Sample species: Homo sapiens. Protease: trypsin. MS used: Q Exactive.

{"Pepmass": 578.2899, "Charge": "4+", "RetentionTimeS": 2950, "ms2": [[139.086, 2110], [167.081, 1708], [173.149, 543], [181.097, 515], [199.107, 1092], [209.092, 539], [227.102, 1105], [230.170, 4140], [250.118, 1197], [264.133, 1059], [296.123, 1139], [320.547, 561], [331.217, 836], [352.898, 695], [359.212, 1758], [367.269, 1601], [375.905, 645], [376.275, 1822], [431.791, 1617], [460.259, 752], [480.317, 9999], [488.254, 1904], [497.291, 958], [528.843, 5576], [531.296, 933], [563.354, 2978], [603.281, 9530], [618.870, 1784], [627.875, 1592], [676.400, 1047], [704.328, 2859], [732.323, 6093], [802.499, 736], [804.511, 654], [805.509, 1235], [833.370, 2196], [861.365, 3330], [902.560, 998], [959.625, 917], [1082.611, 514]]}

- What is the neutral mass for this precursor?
  By the relation M = (m/z − 1.00728) × 4, M is 2309.130 Da.

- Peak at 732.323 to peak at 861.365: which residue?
  The residue mass of glutamate (E) is 129.043, which matches the gap of 129.042.

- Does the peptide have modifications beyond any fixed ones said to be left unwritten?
  Yes. Mods: a TMT 6/10/11-plex tag on the N-terminus, phosphorylation on S8, a TMT 6/10/11-plex tag on K12 and a TMT 6/10/11-plex tag on K13.

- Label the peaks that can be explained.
  y1 376.275; y2++ 367.269; y3++ 431.791; y4 959.625; y4++ 480.317; y4+++ 320.547; y5++ 528.843; y5+++ 352.898; b1 359.212; b2 488.254; b3 603.281; b4 732.323; b5 861.365; y6-H3PO4++ 563.354; y7-H3PO4++ 627.875; y8-H3PO4++ 676.400; a1 331.217; a2 460.259; a4 704.328; a5 833.370; EP-CO internal 199.107; EP-H2O internal 209.092; EP internal 227.102; tag ion 230.170

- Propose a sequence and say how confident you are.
  - (tmt)-EEDEEPES(ph)PPEK(tmt)K(tmt) | 99%

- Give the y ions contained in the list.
  y1, y2, y3, y4 and y5.

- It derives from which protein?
  Nuclear ubiquitous casein and cyclin-dependent kinase substrate 1 (NUCKS1, Q9H1E3), residues 207 to 219.

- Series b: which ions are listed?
  b1, b2, b3, b4 and b5.